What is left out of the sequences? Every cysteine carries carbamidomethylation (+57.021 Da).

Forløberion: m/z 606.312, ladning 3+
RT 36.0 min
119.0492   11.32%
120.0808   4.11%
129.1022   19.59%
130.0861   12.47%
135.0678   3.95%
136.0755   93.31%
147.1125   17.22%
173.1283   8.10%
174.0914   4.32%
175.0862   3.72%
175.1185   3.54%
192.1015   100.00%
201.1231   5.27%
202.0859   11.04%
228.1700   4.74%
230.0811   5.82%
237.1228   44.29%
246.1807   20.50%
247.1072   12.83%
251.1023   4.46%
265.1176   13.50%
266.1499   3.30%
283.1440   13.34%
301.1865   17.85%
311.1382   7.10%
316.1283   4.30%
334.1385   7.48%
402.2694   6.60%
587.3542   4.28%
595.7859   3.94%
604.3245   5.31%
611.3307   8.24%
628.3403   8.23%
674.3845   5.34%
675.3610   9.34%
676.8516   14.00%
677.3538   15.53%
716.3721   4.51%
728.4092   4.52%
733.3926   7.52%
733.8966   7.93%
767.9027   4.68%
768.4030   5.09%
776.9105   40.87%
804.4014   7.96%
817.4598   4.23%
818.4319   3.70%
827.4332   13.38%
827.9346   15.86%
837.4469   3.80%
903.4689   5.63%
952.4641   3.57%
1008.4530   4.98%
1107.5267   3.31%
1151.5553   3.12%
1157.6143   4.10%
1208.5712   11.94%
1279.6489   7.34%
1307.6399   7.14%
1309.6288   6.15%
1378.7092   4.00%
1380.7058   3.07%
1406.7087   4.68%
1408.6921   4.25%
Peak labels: 129.1022 is y1-H2O, 130.0861 is y1-NH3, 136.0755 is imm(Y), 147.1125 is y1, 173.1283 is y3^2, 201.1231 is internal SL, 228.1700 is y2-H2O, 237.1228 is a2, 246.1807 is y2, 247.1072 is b2-H2O, 251.1023 is internal YS, 265.1176 is b2, 334.1385 is b3-H2O, 402.2694 is y4, 587.3542 is y6, 611.3307 is y11^2, 674.3845 is y7, 676.8516 is y12^2, 677.3538 is y12^2 M+1, 733.3926 is y13^2, 733.8966 is y13^2 M+1, 767.9027 is y14-H2O^2, 768.4030 is y14-NH3^2, 776.9105 is y14^2, 818.4319 is y15-H2O^2, 827.4332 is y15^2, 827.9346 is y15^2 M+1, 837.4469 is y8, 952.4641 is y9
Best match: YTSLMLRDYSGQGVVK (firm)
Mods: none
Matched intensity: 58%
Taxon: Homo sapiens
Residues whose order the peaks leave open: L6-R7, G11-Q12

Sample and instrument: The specimen is from Homo sapiens. The digestion used trypsin. Fragmentation method: HCD.